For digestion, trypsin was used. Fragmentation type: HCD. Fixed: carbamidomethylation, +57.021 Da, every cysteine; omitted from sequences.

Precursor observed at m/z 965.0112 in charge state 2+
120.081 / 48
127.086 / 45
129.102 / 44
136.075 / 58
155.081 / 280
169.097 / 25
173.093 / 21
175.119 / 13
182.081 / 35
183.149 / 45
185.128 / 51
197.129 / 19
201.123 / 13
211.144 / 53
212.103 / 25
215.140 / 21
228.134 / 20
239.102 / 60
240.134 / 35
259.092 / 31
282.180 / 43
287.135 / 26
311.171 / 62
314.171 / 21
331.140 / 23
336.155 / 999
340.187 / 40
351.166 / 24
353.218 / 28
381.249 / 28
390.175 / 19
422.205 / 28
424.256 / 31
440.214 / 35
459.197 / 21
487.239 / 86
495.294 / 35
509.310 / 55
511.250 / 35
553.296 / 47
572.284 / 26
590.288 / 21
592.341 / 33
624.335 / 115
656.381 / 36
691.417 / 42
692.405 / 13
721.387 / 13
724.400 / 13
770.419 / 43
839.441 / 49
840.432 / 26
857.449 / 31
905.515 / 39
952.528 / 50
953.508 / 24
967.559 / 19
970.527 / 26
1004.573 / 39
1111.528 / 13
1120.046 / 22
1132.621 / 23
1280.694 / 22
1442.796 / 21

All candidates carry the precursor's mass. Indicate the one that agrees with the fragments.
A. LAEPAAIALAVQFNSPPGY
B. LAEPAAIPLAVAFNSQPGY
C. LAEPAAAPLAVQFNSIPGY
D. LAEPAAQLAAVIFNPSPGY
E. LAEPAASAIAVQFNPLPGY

Best fit: C
Tally of matched b and y ions: 6 for A, 6 for B, 11 for C, 6 for D and 6 for E.

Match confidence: 0.99
Labelled peaks:
ion	m/z
imm. F	120.08
int. PG-28	127.09
imm. Y	136.08
int. PG	155.08
int. PA	169.10
y1	182.08
int. PL-28	183.15
b2	185.13
int. SI	201.12
int. PL	211.14
int. VQ	228.13
y2	239.10
int. PAA	240.13
int. APL	282.18
int. PAAA	311.17
b3	314.17
y3	336.16
int. AAPL	353.22
int. PLAV	381.25
int. QFN	390.18
int. PLAVQ	509.31
b6	553.30
b7	624.34
int. PLAVQF	656.38
b8	721.39
b10	905.52
b11	1004.57
b12	1132.62